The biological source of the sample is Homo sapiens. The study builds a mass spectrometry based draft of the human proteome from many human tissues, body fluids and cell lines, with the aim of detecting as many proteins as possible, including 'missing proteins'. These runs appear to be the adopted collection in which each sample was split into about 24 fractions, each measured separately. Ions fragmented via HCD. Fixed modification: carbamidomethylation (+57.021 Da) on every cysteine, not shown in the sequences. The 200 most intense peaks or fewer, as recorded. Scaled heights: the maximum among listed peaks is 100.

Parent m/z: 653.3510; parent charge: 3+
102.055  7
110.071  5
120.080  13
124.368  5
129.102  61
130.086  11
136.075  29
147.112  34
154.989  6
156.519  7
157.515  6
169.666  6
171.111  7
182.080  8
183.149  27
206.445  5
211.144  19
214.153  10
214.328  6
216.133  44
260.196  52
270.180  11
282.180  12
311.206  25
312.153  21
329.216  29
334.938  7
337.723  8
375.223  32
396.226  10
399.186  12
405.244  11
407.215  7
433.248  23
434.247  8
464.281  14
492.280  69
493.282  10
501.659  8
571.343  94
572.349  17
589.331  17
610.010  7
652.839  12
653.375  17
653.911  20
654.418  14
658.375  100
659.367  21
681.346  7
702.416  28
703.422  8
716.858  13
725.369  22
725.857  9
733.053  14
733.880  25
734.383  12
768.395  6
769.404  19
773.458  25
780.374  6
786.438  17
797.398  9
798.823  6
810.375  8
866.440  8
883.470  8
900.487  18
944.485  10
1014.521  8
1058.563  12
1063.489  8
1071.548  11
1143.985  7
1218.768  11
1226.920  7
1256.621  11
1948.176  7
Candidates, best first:
- SKLYPIANGNNQSPVDIK (0.99)
Calculated mass: 1957.0269 Da
Mass error: +2.2 ppm
Cleavages seen: 15 of 17
Source protein: Carbonic anhydrase 1 (CA1, P00915)
Protein positions: 18-35
Precursor neutral mass: 1957.031 Da
Order taken from the database: S1-K2, P14-V15
Peak identities: 147.112 is y1 +K | 260.196 is y2 +I | 375.223 is y3 +D | 571.343 is y5 +PV | 658.375 is y6 +S | 786.438 is y7 +Q | 900.487 is y8 +N | 1014.521 is y9 +N | 1071.548 is y10 +G | 1256.621 is y12 +AN | 733.880 is y14^2+ +PI | 216.133 is b2 +SK | 329.216 is b3 +L | 492.280 is b4 +Y | 589.331 is b5 +P | 702.416 is b6 +I | 773.458 is b7 +A | 1058.563 is b10 +NGN | 129.102 is y1-H2O | 130.086 is y1-NH3 | 769.404 is y7-NH3 | 725.369 is y14-NH3^2+ | 311.206 is b3-H2O | 183.149 is internal PI-CO | 211.144 is internal PI | 282.180 is internal PIA | 312.153 is internal PVD | 396.226 is internal PIAN | 399.186 is internal SPVD | 136.075 is immonium Y | 493.282 is b4 isotope | 572.349 is y5 isotope | 703.422 is b6 isotope | 734.383 is y14^2+ isotope